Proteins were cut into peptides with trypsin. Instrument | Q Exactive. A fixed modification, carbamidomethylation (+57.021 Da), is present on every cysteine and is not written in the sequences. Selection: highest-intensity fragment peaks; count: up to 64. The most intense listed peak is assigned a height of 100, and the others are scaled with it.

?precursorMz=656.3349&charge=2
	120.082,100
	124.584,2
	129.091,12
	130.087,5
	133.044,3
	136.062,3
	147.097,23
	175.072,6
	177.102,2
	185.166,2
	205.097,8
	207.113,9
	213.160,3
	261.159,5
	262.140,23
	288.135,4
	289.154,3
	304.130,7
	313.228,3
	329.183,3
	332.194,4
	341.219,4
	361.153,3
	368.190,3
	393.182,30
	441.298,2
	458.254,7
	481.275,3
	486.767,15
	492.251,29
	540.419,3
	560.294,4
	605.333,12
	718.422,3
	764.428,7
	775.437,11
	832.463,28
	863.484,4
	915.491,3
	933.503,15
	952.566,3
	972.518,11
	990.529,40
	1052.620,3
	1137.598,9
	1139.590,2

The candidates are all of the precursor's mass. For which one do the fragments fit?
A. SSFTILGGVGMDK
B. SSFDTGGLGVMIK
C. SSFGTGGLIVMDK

The answer is C. Matching b and y ions: 5 for A, 3 for B and 11 for C.

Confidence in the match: almost certain
Labelled peaks: {"immonium F": 120.082, "y1-NH3+": 130.087, "b2+": 175.072, "int. FG-CO": 177.102, "int. IV-CO": 185.166, "int. FG": 205.097, "int. IV": 213.160, "y2+": 262.140, "b3-H2O+": 304.130, "int. TGGL": 329.183, "int. GGLI": 341.219, "b4-H2O+": 361.153, "y3+": 393.182, "y9-H2O++": 458.254, "y10-H2O++": 486.767, "y4+": 492.251, "y11-H2O++": 560.294, "y5+": 605.333, "y6+": 718.422, "y7+": 775.437, "y8+": 832.463, "y9-H2O+": 915.491, "y9+": 933.503, "y10-H2O+": 972.518, "y10+": 990.529, "y11+": 1137.598}